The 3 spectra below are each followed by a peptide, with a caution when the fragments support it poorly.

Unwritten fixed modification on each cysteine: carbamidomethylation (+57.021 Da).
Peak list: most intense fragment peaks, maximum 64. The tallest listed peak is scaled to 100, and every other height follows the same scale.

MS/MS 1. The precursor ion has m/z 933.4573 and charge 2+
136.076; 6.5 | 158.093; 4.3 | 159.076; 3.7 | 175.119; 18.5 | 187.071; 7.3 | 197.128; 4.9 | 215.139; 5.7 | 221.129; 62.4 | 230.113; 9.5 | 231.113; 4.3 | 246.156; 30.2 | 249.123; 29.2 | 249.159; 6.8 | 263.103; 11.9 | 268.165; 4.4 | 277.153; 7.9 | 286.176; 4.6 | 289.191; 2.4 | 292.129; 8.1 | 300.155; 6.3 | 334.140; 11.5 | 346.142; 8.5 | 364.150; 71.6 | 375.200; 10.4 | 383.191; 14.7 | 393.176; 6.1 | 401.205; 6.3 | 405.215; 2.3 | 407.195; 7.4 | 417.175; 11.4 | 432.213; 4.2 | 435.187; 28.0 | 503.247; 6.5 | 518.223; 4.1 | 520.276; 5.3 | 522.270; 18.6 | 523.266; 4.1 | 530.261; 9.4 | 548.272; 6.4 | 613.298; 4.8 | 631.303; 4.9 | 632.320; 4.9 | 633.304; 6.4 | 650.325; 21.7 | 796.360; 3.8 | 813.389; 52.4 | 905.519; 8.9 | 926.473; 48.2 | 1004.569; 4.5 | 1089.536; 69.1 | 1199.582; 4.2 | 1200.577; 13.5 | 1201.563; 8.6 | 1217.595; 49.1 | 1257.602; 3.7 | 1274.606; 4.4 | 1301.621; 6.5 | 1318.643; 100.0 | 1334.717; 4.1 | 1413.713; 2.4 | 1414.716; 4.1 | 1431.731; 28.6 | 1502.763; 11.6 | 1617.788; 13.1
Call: AFDTLTQYLYQFEAR
Probability correct: 0.75
Other contenders: none of these - 0.25
Annotated peaks:
1318.643 → y10
364.150 → internal-FDT
1089.536 → y8
813.389 → y6
1217.595 → y9
926.473 → y7
246.156 → y2
1431.731 → y11
435.187 → b4
650.325 → y5
522.270 → y4
175.119 → y1
1200.577 → y9-17
263.103 → internal-FD
334.140 → b3
417.175 → b4-18
375.200 → y3
230.113 → internal-TQ
530.261 → b5-18
346.142 → internal-FDT-18
292.129 → internal-QY
277.153 → internal-YL
407.195 → a4
249.159 → internal-YL-28
136.076 → imm Y
1301.621 → y10-17
548.272 → b5
633.304 → y5-17
393.176 → internal-TQY
215.139 → internal-TL
520.276 → a5
197.128 → internal-TL-18
631.303 → b6-18
632.320 → y5-18
158.093 → y1-17
796.360 → y6-17
1413.713 → y11-18
405.215 → internal-QYL

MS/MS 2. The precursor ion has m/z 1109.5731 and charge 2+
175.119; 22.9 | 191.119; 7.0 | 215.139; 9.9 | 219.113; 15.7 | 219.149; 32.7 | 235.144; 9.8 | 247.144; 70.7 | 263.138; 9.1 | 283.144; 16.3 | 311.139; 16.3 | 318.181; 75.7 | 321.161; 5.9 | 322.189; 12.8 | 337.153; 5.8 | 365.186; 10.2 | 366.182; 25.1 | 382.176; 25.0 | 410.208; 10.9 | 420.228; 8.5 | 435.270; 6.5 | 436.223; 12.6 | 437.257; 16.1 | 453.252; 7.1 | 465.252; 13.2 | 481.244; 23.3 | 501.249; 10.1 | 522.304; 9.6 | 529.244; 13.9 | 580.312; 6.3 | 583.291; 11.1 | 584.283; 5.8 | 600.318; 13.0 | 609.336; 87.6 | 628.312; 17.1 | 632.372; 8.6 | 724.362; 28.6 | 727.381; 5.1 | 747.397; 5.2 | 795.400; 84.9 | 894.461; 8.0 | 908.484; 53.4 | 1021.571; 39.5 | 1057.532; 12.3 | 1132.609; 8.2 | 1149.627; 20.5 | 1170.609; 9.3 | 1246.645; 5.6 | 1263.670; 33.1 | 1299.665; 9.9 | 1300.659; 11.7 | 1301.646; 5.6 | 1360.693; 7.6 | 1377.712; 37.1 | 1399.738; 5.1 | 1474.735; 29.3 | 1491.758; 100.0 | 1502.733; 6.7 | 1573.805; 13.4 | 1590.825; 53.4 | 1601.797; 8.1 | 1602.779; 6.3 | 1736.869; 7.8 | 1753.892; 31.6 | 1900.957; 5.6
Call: VFAFYVNNNQLIADSSLFR
Probability correct: 0.75
Other contenders: none of these - 0.25
Annotated peaks:
1491.758 → y13
609.336 → y5
795.400 → y7
318.181 → b3
247.144 → b2
908.484 → y8
1590.825 → y14
1021.571 → y9
1377.712 → y12
1263.670 → y11
219.149 → a2
1753.892 → y15
1474.735 → y13-17
724.362 → y6
366.182 → internal-FAF
382.176 → internal-AFY
481.244 → internal-AFYV
175.119 → y1
1149.627 → y10
628.312 → b5
311.139 → internal-FY
283.144 → internal-FY-28
437.257 → a4
219.113 → internal-FA
529.244 → internal-FAFY
1573.805 → y14-17
465.252 → b4
600.318 → a5
322.189 → y2
410.208 → internal-FYV
235.144 → internal-YV-28
522.304 → y4
263.138 → internal-YV
1132.609 → y10-17
1736.869 → y15-17
1360.693 → y12-17
191.119 → internal-FA-28
435.270 → y3
1900.957 → y16
1246.645 → y11-17
727.381 → b6

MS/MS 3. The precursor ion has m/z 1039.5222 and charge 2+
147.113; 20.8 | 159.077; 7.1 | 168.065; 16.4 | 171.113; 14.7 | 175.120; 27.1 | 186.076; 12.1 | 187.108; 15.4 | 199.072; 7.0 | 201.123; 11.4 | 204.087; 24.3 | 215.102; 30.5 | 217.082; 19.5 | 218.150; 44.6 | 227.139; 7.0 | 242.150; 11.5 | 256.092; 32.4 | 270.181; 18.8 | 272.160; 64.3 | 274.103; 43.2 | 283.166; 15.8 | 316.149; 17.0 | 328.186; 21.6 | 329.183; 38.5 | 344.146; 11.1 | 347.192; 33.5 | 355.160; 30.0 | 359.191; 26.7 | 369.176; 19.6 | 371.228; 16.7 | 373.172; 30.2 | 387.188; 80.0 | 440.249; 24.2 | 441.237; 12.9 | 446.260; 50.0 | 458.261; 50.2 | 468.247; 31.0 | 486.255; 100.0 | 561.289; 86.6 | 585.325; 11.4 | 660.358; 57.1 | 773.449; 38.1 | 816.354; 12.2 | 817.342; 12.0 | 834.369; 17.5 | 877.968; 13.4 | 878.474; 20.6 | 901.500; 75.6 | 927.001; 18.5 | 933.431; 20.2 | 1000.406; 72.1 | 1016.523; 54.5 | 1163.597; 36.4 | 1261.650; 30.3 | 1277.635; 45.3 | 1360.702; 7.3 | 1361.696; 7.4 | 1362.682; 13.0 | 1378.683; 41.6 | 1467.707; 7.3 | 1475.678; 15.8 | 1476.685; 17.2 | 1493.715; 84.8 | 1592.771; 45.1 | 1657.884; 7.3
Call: VDTGLVDTNFDGALVDVEAK
Probability correct: 0.75
Other contenders: none of these - 0.25
Annotated peaks:
486.255 → b5
561.289 → y5
1493.715 → y14
387.188 → internal-DTGL
901.500 → y9
272.160 → internal-TGL
660.358 → y6
1016.523 → y10
458.261 → a5
446.260 → y4
1277.635 → y12
1592.771 → y15
218.150 → y2
274.103 → internal-DTG
1378.683 → y13
329.183 → y3-18
773.449 → y7
1163.597 → y11
347.192 → y3
256.092 → internal-DTG-18
468.247 → b5-18
215.102 → b2
373.172 → b4
355.160 → b4-18
328.186 → internal-LVD
147.113 → y1
217.082 → internal-DT
270.181 → internal-GLV
1476.685 → y14-17
316.149 → b3
371.228 → internal-TGLV
187.108 → a2
171.113 → internal-GL
242.150 → internal-GAL
585.325 → b6
201.123 → y2-17
344.146 → internal-DVE
159.077 → internal-TG
199.072 → internal-DT-18

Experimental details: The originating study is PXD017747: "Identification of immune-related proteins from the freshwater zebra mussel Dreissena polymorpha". Organism(s): Dreissena polymorpha. The digest was prepared with trypsin. Instrument: Q Exactive HF.